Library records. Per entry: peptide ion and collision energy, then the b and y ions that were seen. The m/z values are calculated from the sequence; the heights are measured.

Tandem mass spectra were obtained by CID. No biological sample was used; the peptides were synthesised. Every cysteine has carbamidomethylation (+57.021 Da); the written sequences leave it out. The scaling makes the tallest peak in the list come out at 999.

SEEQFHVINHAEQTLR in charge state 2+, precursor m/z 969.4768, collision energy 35
288.203	5	y2+
346.124	17	b3+
389.251	31	y3+
474.183	24	b4+
484.749	3	y8++
485.735	1	b8++
517.309	150	y4+
541.291	4	y9++
590.825	15	y10++
611.286	12	b10++
621.251	61	b5+
646.352	120	y5+
659.355	174	y11++
711.326	9	b12++
717.389	221	y6+
732.889	161	y12++
758.310	324	b6+
775.355	13	b13++
796.918	91	y13++
825.879	6	b14++
854.448	323	y7+
857.379	558	b7+
861.440	317	y14++
882.421	24	b15++
925.961	30	y15++
970.463	11	b8+
1081.575	999	y9+
1084.506	141	b9+
1180.643	516	y10+
1221.565	105	b10+
1292.602	80	b11+
1317.702	383	y11+
1421.644	106	b12+
1464.771	65	y12+
1549.703	39	b13+
1592.829	5	y13+
1650.751	7	b14+
1721.872	2	y14+
1763.835	46	b15+

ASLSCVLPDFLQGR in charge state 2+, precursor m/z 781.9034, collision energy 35
232.140	9	y2+
272.160	1	b3+
359.193	9	b4+
360.199	25	y3+
473.261	37	y8++
473.283	37	y4+
519.223	11	b5+
602.811	9	y10++
618.292	69	b6+
620.352	28	y5+
646.327	61	y11++
702.869	65	y12++
731.376	200	b7+
735.378	20	y6+
746.385	5	y13++
828.428	8	b8+
832.431	999	y7+
943.455	10	b9+
945.515	328	y8+
1044.584	98	y9+
1090.524	23	b10+
1203.608	27	b11+
1204.614	59	y10+
1291.646	20	y11+
1331.666	28	b12+
1388.688	6	b13+
1404.730	1	y12+

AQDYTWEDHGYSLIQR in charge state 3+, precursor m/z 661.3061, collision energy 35
200.103	25	b2+
265.176	1	y4++
303.178	3	y2+
308.692	1	y5++
315.130	31	b3+
390.224	1	y6++
416.262	9	y3+
478.193	10	b4+
487.264	12	y8++
529.346	5	y4+
544.778	22	y9++
573.728	3	b9++
579.241	10	b5+
602.239	1	b10++
609.299	37	y10++
616.378	17	y5+
683.770	3	b11++
702.339	76	y11++
727.286	5	b12++
752.863	144	y12++
765.320	4	b6+
779.441	5	y6+
783.828	5	b13++
834.394	179	y13++
836.462	11	y7+
840.370	2	b14++
891.908	999	y14++
894.363	11	b7+
904.400	3	b15++
973.521	4	y8+
1009.390	2	b8+
1088.548	2	y9+
1217.591	1	y10+
1366.533	1	b11+
1403.670	1	y11+
1504.718	1	y12+

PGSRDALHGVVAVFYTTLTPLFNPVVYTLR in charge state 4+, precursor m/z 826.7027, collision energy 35
278.812	4	b8+++
288.203	11	y2+
292.643	1	b6++
326.195	10	y5++
375.729	5	y6++
387.544	7	b12+++
389.251	50	y3+
417.714	25	b8++
420.567	11	b13+++
424.255	20	y7++
446.225	26	b9++
469.589	28	b14+++
481.277	37	y8++
495.759	69	b10++
513.242	21	b5+
523.944	42	b15+++
545.294	66	b11++
552.314	125	y4+
557.626	35	b16+++
580.812	77	b12++
584.279	20	b6+
591.309	22	b17+++
611.353	21	y10++
629.004	118	b18+++
630.346	94	b13++
651.382	75	y5+
659.880	680	y11++
662.686	998	b19+++
697.363	30	b7+
703.881	133	b14++
710.403	203	y12++
732.732	134	b21+++
766.945	54	y13++
781.755	224	b22+++
785.412	104	b15++
817.469	65	y14++
834.422	30	b8+
835.936	85	b16++
847.504	176	y7+
852.120	122	b24+++
867.993	21	y15++
869.816	30	y23+++
886.460	158	b17++
891.443	16	b9+
931.190	22	y25+++
943.002	365	b18++
949.525	23	y16++
961.547	237	y8+
969.532	63	y26+++
972.520	155	b27+++
990.512	121	b10+
993.526	999	b19++
1006.203	19	b28+++
1021.566	23	y27+++
1023.059	22	y17++
1043.897	19	b29+++
1050.576	10	y28+++
1069.583	45	y29+++
1072.593	14	y18++
1089.580	135	b11+
1098.594	102	b21++
1108.112	9	y19++
1108.615	152	y9+
1157.646	20	y20++
1160.617	11	b12+
1221.699	40	y10+
1229.150	28	b23++
1259.686	9	b13+
1277.676	5	b24++
1304.220	2	y23++
1318.752	429	y11+
1360.762	2	y24++
1406.754	4	b14+
1419.799	64	y12+
1453.794	1	y26++
1532.884	6	y13+